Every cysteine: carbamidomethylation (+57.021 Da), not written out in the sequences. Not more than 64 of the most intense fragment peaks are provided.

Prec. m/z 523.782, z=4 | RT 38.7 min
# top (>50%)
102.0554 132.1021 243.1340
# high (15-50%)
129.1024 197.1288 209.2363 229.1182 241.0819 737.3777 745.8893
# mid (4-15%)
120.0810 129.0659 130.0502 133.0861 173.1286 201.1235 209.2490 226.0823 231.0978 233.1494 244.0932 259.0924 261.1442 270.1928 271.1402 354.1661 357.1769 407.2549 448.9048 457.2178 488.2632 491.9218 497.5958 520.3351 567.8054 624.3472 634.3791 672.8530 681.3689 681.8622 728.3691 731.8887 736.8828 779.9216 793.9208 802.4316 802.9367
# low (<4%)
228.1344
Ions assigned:
102.06  imm(E)
132.10  y1
201.12  int. DL-CO
228.13  int. LN
229.12  int. DL
231.10  int. EE-CO
241.08  int. EE-H2O
243.13  y2-H2O
244.09  int. QD
259.09  int. EE
261.14  y2
270.19  b2
357.18  int. QDL
407.25  b3
497.60  b12^3+
520.34  b4
567.81  b9^2+
624.35  b10^2+
634.38  b5
672.85  b11-NH3^2+
681.37  b11^2+
736.88  b12-H2O^2+
737.38  b12-NH3^2+
745.89  b12^2+
793.92  b13-NH3^2+
802.43  b13^2+
802.94  b13^2+ M+1
First choice: RLHLNKEQDLNEIVEEL
Confidence: firm, 99%
Chemical formula: C90H150N26O31
Explained intensity: 74%
Cleavages seen: 11 of 16
Order not shown by the fragments: R1-L2, K6-D9, V14-E15

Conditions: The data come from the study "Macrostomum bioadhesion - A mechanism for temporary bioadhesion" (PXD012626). Sample origin: Macrostomum lignano. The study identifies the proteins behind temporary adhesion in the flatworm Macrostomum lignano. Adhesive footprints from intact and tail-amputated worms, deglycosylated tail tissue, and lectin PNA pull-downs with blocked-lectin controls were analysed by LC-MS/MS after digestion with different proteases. Sample details: strain: DV1; material: adhesive footprints. The peptides come from proteins digested with chymotrypsin. Instrument and fragmentation method: Q Exactive, HCD.